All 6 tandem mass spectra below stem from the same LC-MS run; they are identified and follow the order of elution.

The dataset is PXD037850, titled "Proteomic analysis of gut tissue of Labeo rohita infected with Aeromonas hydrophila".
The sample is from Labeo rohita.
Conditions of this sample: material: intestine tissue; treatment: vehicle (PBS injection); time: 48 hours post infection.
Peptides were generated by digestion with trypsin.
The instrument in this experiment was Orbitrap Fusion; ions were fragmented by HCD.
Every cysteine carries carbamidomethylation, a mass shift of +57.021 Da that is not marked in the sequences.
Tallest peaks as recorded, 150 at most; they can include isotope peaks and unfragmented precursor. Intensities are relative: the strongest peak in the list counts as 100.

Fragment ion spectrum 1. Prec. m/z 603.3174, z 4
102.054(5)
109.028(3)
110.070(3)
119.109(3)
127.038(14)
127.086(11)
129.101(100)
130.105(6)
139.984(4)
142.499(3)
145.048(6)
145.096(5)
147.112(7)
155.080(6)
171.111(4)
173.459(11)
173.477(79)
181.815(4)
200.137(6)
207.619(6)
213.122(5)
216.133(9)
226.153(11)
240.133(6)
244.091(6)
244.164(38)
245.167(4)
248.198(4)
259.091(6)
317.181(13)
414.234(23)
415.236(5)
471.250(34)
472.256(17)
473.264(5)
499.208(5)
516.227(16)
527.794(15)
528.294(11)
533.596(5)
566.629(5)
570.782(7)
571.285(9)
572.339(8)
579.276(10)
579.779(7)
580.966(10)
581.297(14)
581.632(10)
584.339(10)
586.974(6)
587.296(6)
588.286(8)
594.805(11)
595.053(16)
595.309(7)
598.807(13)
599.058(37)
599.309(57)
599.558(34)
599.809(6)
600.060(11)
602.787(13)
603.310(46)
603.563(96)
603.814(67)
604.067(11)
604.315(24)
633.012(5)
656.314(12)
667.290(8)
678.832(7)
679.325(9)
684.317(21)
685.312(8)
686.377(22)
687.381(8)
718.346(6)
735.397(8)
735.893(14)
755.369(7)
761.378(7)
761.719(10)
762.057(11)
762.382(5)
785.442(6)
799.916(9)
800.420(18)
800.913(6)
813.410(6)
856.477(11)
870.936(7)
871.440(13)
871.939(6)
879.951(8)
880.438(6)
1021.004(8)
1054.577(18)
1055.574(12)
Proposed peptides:
* KEEEPAKEAESKPTAVNEAKPK (prob. 0.99)
Observed mass: 2409.240 Da
Annotated peaks:
imm E 102.054
y1-H2O 129.101
y1-H2O+i 130.105
y1 147.112
y2-H2O 226.153
b2-H2O 240.133
y2 244.164
y2+i 245.167
internal SKPT 414.234
internal SKPT+i 415.236
b4-NH3 499.208
b4 516.227
y10²⁺ 527.794
y10²⁺+i 528.294
y21⁴⁺ 571.285
y5 572.339
p-H2O⁴⁺ 598.807
p-NH3⁴⁺ 599.058
p-NH3⁴⁺+i 599.309
p-NH3⁴⁺+2i 599.558
p-NH3⁴⁺+3i 599.809
p⁴⁺ 603.310
p⁴⁺+i 603.563
p⁴⁺+2i 603.814
p⁴⁺+3i 604.067
b6-NH3 667.290
b12²⁺ 678.832
b6 684.317
y6 686.377
y6+i 687.381
b13-H2O²⁺ 718.346
y14²⁺ 735.397
y14²⁺+i 735.893
b21³⁺ 755.369
y21³⁺ 761.378
y21³⁺+i 761.719
y21³⁺+2i 762.057
y7 785.442
y15²⁺ 799.916
y15²⁺+i 800.420
b15²⁺ 813.410
y8 856.477
y10 1054.577
y10+i 1055.574

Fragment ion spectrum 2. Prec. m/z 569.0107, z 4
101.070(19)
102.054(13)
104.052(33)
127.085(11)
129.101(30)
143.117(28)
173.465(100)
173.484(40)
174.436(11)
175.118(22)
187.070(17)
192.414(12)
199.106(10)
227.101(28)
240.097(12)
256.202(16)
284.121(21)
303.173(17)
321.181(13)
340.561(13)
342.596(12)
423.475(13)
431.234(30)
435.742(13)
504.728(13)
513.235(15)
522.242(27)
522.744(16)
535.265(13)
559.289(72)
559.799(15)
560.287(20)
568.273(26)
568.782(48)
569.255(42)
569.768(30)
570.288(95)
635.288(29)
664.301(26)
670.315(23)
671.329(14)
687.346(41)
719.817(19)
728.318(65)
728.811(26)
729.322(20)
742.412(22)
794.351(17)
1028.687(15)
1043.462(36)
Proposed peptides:
* EKREEGENAPEGEMQQQQR (prob. 0.90)
Observed mass: 2272.014 Da
Annotated peaks:
imm Q 101.070
a1 102.054
imm M 104.052
y1 175.118
internal EG 187.070
internal PE-CO 199.106
internal PE 227.101
internal PEG 284.121
y2 303.173
y3 431.234
b9-H2O²⁺ 513.235
b9²⁺ 522.242
b9²⁺+i 522.744
y4 559.289
y4+i 560.287
b11²⁺ 635.288
y5-NH3 670.315
y5 687.346
b13-NH3²⁺ 719.817
b13²⁺ 728.318
b9 1043.462

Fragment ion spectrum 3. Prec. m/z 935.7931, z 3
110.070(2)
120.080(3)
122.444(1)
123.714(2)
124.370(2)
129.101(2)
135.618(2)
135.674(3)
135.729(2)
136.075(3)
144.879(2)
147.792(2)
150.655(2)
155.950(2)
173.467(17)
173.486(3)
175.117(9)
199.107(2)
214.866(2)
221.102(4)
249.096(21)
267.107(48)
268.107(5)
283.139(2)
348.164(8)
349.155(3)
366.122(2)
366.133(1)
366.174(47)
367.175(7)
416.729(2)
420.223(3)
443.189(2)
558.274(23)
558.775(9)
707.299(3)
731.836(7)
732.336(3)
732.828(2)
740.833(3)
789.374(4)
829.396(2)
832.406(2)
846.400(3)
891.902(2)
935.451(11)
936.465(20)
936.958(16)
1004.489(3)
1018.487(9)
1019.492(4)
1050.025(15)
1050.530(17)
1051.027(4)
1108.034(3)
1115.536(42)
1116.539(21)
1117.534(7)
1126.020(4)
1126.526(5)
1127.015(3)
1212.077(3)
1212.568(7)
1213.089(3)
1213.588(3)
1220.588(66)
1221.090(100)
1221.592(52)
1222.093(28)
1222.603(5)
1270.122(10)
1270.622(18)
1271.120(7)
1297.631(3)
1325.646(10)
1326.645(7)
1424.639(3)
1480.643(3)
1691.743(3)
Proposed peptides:
* EHVPEDFRPTTGNPLPPQIFNEDR (prob. 0.90)
Observed mass: 2804.357 Da
Annotated peaks:
imm H 110.070
imm F 120.080
y1 175.117
internal PT 199.107
b2-H2O 249.096
b2 267.107
b2+i 268.107
b3-H2O 348.164
b3 366.174
b3+i 367.175
y9²⁺ 558.274
y9²⁺+i 558.775
b6 707.299
b13-H2O²⁺ 731.836
b13-H2O²⁺+i 732.336
b13²⁺ 740.833
b14²⁺ 789.374
y8 1018.487
y8+i 1019.492
y18²⁺ 1050.025
y18²⁺+i 1050.530
y18²⁺+2i 1051.027
y9 1115.536
y9+i 1116.539
y9+2i 1117.534
y21-NH3²⁺ 1212.077
y21-NH3²⁺+i 1212.568
y21²⁺ 1220.588
y21²⁺+i 1221.090
y21²⁺+2i 1221.592
y21²⁺+3i 1222.093
y22²⁺ 1270.122
y22²⁺+i 1270.622
y22²⁺+2i 1271.120

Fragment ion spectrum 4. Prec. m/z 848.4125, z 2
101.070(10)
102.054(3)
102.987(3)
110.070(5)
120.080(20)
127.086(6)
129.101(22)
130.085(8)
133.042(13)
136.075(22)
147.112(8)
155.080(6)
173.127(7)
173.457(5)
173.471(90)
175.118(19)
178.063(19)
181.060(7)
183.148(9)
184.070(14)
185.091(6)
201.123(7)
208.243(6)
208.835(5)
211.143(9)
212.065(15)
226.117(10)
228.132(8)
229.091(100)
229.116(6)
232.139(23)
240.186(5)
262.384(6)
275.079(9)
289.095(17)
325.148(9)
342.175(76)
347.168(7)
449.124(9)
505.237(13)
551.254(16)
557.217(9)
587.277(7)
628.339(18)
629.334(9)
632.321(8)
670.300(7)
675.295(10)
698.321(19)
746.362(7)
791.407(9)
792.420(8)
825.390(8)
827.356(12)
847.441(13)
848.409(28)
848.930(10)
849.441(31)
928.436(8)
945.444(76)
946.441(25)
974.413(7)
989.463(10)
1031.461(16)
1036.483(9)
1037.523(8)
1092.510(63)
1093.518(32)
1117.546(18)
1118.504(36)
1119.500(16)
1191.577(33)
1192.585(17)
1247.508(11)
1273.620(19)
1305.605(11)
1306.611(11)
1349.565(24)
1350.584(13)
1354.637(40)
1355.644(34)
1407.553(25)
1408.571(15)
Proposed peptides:
* NNIYVFPTDENLEK (prob. 0.99)
Observed mass: 1694.810 Da
Annotated peaks:
imm E 102.054
imm F 120.080
y1-H2O 129.101
y1-NH3 130.085
imm Y 136.075
y1 147.112
b2-NH3 212.065
internal NI 228.132
b2 229.091
b3-NH3 325.148
b3 342.175
b4 505.237
internal PTDEN 557.217
b5-NH3 587.277
y5 632.321
internal PTDENL 670.300
p²⁺ 848.409
y8 945.444
y8+i 946.441
y9 1092.510
y9+i 1093.518
y10 1191.577
y10+i 1192.585
y11 1354.637
y11+i 1355.644

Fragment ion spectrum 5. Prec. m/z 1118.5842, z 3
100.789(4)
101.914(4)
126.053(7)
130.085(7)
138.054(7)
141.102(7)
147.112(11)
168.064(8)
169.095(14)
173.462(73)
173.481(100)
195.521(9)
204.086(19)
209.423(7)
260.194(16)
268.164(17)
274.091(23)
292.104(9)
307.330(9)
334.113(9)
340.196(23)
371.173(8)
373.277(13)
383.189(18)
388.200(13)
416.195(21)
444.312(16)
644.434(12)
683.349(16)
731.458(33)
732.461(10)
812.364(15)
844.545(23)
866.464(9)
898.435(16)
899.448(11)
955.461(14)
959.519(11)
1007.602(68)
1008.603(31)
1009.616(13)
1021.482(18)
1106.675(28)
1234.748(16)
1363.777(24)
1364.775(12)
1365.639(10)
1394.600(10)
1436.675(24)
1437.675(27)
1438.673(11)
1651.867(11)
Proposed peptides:
* LGGGMPGLSQGPPTDAPAVDTAEQVYISSLALLK (prob. 0.99)
Observed mass: 3352.731 Da
Annotated peaks:
y1-NH3 130.085
internal AP-CO 141.102
y1 147.112
internal AP 169.095
y2 260.194
internal PGL 268.164
y3 373.277
internal PAVD 383.189
a5 388.200
b5 416.195
y4 444.312
y6 644.434
b8 683.349
y7 731.458
y7+i 732.461
y8 844.545
y16-H2O²⁺ 866.464
b10 898.435
b11 955.461
y18²⁺ 959.519
y9 1007.602
y9+i 1008.603
y10 1106.675
y11 1234.748
y12 1363.777
y12+i 1364.775
b15 1365.639
b16 1436.675
b16+i 1437.675
b16+2i 1438.673

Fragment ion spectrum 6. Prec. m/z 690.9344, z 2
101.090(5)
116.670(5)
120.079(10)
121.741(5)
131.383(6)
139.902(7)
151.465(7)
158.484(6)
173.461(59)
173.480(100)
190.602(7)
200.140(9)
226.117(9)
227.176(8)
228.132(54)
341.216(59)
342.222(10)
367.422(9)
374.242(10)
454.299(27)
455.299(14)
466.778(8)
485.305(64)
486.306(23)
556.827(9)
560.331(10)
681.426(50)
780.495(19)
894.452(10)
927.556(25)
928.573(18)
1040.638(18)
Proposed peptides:
* LLNLLPNITLTR (prob. 0.90)
Observed mass: 1379.854 Da
Annotated peaks:
b2 227.176
b3 341.216
b3+i 342.222
b4 454.299
b4+i 455.299
y8 927.556
y9 1040.638